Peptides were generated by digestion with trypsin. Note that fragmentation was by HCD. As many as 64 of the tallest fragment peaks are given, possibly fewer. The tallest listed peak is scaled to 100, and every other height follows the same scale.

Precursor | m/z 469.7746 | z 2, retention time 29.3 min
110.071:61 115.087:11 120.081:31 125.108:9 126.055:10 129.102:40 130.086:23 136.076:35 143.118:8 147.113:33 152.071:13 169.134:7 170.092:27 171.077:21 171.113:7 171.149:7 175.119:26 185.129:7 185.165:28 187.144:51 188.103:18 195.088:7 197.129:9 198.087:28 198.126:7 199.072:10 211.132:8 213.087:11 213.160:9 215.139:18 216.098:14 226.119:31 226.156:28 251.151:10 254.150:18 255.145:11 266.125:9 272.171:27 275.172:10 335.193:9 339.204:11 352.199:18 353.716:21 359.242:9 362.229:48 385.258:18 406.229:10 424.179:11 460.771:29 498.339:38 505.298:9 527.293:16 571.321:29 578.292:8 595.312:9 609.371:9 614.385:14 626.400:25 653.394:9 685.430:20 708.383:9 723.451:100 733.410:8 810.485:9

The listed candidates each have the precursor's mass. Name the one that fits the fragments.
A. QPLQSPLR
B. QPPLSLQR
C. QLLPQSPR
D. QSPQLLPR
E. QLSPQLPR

QSPQLLPR, listed as D.

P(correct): 99%
Peak annotations:
- 175.12: y1
- 188.10: a2
- 198.09: b2-H2O
- 199.07: b2-NH3
- 216.10: b2
- 255.15: y2-NH3
- 272.17: y2
- 339.20: int(PQL)
- 353.72: y6-NH3++
- 362.23: y6++
- 385.26: y3
- 424.18: b4-NH3
- 460.77: precursor-H2O++
- 498.34: y4
- 609.37: y5-NH3
- 626.40: y5
- 723.45: y6
- 810.49: y7